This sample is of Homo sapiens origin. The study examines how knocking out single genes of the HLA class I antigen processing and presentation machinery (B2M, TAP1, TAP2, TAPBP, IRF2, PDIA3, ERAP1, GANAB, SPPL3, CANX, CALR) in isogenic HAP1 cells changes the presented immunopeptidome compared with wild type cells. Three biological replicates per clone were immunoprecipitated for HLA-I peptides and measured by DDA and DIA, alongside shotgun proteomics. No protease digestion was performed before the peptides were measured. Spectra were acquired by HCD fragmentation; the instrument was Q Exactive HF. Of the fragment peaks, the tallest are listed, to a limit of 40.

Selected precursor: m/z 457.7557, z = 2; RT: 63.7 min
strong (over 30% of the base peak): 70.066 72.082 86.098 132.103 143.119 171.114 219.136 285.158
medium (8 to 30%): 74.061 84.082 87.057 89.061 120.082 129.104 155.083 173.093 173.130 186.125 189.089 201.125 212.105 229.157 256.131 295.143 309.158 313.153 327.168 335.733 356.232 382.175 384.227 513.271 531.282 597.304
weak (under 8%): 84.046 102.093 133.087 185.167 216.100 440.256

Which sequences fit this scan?
VANVPNTSL
Probability correct: 98%
Other possibilities: none in contention

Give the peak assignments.
70.066 is Imm-P, 72.082 is Imm-V, 74.061 is Imm-T, 86.098 is Imm-L/I, 87.057 is Imm-N, 132.103 is y1, 143.119 is a2, 171.114 is b2, 189.089 is int(TS), 201.125 is y2-H2O, 212.105 is int(PN), 216.100 is int(NT), 219.136 is y2, 285.158 is b3, 295.143 is int(PNT-H2O), 313.153 is int(PNT), 356.232 is a4, 384.227 is b4, 513.271 is y5-H2O, 531.282 is y5

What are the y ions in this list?
y1, y2 and y5.

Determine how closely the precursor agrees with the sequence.
The calculated m/z equals 457.7507; accordingly, the error equals +10.9 ppm.